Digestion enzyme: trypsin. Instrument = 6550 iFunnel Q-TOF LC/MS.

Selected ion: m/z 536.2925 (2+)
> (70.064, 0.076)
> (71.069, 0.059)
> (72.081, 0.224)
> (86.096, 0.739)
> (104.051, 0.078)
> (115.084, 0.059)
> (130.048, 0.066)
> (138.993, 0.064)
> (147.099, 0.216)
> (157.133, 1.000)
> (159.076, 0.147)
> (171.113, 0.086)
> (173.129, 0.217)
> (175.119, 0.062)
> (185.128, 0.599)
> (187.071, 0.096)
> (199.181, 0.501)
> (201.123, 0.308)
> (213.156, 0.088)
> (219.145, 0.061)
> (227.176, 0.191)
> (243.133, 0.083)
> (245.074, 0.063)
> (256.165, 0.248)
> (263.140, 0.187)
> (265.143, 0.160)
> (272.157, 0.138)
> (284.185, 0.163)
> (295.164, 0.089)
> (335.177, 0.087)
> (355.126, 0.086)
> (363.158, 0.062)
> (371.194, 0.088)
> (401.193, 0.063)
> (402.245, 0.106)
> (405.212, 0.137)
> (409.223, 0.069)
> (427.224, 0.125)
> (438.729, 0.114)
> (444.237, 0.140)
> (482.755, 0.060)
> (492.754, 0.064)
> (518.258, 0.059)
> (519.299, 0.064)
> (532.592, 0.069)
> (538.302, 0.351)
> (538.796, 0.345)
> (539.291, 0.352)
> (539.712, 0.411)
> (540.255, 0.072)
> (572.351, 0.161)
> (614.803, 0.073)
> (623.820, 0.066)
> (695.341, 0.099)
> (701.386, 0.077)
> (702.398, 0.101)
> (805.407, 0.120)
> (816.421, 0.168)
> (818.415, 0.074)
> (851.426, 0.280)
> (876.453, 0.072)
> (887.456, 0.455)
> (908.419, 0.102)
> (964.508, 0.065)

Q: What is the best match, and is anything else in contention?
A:
1) ALADEGINIR: firm

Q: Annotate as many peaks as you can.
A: [(86.096, "L/I immonium"), (157.133, "a2"), (175.119, "y1"), (185.128, "b2"), (256.165, "b3"), (371.194, "b4"), (402.245, "y3"), (444.237, "y8++"), (572.351, "y5"), (701.386, "y6"), (816.421, "y7"), (887.456, "y8")]

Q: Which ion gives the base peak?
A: m/z 157.133: a2, the first 2 residues (AL), charge 1+, minus CO.

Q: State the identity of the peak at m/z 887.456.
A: Ion y8 is the peak at m/z 887.456: the last 8 residues (ADEGINIR), charge 1+.

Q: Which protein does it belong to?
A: Aspartokinase (ask, G4T0B8), residues 362 to 371.